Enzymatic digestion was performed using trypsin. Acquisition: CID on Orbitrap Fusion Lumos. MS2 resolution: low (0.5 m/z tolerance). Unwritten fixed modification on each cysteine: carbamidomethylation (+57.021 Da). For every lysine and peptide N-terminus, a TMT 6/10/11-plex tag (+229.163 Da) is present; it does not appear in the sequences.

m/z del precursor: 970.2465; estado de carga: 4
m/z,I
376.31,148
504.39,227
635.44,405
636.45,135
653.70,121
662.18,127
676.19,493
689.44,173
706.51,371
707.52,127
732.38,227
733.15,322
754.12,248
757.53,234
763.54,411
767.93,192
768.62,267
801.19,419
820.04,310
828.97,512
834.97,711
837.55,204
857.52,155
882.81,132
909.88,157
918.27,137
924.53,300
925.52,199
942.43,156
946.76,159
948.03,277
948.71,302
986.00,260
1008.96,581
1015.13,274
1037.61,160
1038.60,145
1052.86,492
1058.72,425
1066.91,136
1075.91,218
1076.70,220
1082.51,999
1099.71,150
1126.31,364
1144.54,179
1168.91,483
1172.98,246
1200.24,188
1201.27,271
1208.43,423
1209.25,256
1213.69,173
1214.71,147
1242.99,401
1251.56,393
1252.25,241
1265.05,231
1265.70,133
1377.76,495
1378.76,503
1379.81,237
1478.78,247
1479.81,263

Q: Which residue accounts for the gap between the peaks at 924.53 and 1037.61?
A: The observed gap, 113.08, agrees with the residue mass of leucine or isoleucine (L/I), 113.08.

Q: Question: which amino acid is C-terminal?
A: It is lysine (K).

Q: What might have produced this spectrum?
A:
* QQIEELENHLATQANNSHITPQDLSMAMQK (99%)

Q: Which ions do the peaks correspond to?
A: 376.31 -> y1; 504.39 -> y2; 635.44 -> y3; 636.45 -> y3 iso1; 676.19 -> b9++; 689.44 -> y4-NH3 or y10++; 706.51 -> y4; 707.52 -> y4 iso1; 732.38 -> b10++; 763.54 -> b18+++; 767.93 -> b11++; 801.19 -> b19+++; 837.55 -> y5; 857.52 -> b5; 882.81 -> b13++; 918.27 -> b14++; 924.53 -> y6; 925.52 -> y6 iso1; 948.03 -> b23+++; 1037.61 -> y7; 1075.91 -> b17++; 1099.71 -> b7; 1144.54 -> b18++; 1172.98 -> y19++; 1208.43 -> y20++; 1213.69 -> b8; 1214.71 -> b8 iso1; 1251.56 -> b20++; 1265.05 -> y21++; 1377.76 -> y10; 1378.76 -> y10 iso1; 1478.78 -> y11; 1479.81 -> y11 iso1

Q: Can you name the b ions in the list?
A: b5, b7, b8, b9, b10, b11, b13, b14, b17, b18, b19, b20 and b23.

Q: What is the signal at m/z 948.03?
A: The ion observed at m/z 948.03 is b23+++. It represents the first 23 residues (QQIEELENHLATQANNSHITPQD), charge 3+.